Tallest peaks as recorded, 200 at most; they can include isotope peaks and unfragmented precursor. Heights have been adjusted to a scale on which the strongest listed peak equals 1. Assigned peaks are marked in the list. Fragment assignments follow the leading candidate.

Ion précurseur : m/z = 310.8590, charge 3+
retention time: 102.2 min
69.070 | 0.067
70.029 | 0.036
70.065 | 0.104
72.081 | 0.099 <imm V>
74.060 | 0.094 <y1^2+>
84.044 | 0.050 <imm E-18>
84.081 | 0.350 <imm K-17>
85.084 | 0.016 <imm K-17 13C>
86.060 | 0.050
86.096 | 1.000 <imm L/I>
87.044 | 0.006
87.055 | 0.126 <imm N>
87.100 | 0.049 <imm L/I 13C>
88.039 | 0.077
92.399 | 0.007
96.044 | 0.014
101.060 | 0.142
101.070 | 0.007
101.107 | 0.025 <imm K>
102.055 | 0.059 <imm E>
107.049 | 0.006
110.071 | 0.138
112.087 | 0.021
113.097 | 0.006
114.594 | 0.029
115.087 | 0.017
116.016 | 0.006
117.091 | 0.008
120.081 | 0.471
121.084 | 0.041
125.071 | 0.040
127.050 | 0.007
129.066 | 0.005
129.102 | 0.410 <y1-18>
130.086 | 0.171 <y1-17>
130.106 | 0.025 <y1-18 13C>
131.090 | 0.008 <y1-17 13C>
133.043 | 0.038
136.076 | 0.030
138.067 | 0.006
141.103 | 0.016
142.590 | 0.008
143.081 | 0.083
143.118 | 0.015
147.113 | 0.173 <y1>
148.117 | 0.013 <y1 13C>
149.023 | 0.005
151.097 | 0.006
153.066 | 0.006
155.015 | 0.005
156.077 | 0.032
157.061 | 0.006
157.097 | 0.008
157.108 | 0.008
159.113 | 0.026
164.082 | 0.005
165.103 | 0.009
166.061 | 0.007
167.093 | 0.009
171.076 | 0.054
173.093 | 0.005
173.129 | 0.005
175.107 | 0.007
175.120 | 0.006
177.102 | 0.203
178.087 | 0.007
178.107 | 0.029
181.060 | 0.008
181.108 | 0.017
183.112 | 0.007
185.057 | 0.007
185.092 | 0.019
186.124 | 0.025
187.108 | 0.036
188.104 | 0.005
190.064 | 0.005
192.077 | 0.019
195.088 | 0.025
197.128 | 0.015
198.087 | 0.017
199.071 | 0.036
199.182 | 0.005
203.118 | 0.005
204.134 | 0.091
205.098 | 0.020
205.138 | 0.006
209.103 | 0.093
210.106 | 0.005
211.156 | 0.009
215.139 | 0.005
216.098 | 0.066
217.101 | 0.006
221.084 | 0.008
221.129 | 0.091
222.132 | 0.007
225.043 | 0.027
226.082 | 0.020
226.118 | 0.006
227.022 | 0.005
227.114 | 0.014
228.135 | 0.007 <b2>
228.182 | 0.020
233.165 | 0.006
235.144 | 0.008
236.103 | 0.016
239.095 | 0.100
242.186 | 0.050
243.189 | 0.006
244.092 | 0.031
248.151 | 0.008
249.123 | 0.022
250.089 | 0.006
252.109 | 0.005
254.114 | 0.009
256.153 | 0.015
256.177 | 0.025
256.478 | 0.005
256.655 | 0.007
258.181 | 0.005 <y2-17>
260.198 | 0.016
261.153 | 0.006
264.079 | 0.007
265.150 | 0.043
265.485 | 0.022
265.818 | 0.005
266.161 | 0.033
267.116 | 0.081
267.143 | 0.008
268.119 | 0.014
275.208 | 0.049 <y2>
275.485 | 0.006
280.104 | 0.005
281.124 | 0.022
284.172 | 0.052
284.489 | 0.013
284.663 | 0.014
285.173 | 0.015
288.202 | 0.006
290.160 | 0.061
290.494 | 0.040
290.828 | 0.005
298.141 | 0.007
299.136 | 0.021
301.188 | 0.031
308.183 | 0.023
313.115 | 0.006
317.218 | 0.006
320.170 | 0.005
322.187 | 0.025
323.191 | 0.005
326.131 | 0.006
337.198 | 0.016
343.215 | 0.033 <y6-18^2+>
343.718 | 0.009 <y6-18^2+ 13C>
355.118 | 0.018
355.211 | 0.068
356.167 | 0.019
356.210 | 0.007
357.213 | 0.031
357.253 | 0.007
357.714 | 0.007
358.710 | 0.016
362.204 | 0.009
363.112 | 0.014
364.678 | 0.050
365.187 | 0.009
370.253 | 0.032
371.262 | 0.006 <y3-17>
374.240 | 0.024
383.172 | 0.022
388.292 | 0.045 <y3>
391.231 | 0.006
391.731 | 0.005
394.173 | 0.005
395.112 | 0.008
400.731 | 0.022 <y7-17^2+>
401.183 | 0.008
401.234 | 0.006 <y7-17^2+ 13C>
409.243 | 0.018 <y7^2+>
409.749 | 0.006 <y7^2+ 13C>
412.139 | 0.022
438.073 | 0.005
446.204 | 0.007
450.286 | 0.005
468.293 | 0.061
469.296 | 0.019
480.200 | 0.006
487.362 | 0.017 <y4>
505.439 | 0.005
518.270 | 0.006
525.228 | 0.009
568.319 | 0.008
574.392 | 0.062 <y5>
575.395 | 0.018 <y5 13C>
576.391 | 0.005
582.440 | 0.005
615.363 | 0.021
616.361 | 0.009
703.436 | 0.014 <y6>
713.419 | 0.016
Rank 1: INESVLKK, probability 99%
Error: +0.6 ppm

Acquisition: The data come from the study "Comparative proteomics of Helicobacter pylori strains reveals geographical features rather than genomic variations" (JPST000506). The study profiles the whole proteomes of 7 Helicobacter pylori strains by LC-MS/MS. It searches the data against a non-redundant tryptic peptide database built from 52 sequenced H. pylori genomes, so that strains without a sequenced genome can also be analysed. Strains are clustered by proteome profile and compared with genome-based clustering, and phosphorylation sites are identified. Sample conditions: organism: Helicobacter pylori. The digesting enzyme was trypsin.